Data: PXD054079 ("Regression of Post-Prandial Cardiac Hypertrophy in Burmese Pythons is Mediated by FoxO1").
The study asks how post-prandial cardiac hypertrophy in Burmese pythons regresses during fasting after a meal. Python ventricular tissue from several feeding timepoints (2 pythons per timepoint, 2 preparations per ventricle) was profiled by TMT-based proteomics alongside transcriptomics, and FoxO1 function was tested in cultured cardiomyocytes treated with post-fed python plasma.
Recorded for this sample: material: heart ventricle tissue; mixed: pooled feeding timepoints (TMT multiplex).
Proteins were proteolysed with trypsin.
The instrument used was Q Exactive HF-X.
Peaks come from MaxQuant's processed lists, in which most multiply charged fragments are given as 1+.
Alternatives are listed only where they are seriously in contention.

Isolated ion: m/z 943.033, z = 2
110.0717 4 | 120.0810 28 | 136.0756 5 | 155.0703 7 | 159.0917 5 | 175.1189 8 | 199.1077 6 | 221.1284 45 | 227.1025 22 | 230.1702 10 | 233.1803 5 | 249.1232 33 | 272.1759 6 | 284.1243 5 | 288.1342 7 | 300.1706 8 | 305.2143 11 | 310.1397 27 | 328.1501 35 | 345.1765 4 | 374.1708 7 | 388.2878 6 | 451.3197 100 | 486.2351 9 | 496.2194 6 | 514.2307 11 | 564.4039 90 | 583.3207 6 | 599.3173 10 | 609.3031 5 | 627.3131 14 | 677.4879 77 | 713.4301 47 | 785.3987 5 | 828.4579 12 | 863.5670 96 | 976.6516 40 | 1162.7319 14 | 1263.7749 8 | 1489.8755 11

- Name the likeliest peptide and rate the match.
  TFFPETWLWLLK(+304.21) [99%]

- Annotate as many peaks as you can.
  120.0810 (imm(F)) | 159.0917 (imm(W)) | 199.1077 (int PE-CO) | 221.1284 (a2) | 227.1025 (int PE) | 249.1232 (b2) | 272.1759 (int WL-CO) | 288.1342 (int TW) | 300.1706 (int WL) | 305.2143 (intact tag) | 310.1397 (int PET-H2O) | 328.1501 (int PET) | 374.1708 (int FPE) | 451.3197 (y1) | 514.2307 (int PETW) | 564.4039 (y2) | 627.3131 (int PETWL) | 677.4879 (y3) | 863.5670 (y4) | 976.6516 (y5) | 1162.7319 (y6) | 1263.7749 (y7) | 1489.8755 (y9)

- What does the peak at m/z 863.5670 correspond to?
  m/z 863.5670 is assigned as y4, that is, the last 4 residues (WLLK), charge 1+.

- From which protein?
  Alpha-2-macroglobulin (LOC103057914, A0A9F5J5F3), residues 722 to 733.